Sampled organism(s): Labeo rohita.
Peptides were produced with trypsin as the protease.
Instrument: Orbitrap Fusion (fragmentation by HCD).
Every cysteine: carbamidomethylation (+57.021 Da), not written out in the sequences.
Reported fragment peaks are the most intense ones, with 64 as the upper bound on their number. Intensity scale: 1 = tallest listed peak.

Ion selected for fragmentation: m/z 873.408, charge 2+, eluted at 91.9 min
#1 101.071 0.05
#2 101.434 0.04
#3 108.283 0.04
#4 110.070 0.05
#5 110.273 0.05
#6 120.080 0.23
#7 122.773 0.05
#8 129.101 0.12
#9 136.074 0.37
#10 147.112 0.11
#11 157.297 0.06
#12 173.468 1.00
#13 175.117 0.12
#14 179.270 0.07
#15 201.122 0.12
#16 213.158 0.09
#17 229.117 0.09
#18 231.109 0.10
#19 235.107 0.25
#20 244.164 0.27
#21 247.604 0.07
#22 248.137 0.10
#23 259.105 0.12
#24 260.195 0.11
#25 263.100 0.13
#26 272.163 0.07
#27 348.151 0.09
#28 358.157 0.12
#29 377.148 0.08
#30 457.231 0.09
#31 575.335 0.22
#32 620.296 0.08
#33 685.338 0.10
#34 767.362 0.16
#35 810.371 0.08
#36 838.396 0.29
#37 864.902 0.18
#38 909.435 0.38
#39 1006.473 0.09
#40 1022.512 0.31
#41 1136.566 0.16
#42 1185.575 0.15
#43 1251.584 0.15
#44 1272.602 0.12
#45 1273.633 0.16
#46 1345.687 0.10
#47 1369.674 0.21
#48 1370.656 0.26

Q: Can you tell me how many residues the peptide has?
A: The peptide is 16 residues long.

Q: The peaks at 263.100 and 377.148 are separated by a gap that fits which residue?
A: Spacing 114.048 -> asparagine (N), residue mass 114.043.

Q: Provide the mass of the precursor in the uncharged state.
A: Computed: 1744.801 Da. Method: (m/z − 1.00728) × 2.

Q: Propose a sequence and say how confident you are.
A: DFNPSYLAAFATSGER
P(correct): 99%

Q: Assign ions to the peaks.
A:
120.080,imm F
136.074,imm Y
175.117,y1
235.107,a2
263.100,b2
348.151,int PSY
377.148,b3
620.296,y6
685.338,y13²⁺
767.362,y7
838.396,y8
864.902,precursor-NH3²⁺
909.435,y9
1022.512,y10
1185.575,y11
1272.602,y12
1369.674,y13

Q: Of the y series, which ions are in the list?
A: y1, y6, y7, y8, y9, y10, y11, y12 and y13.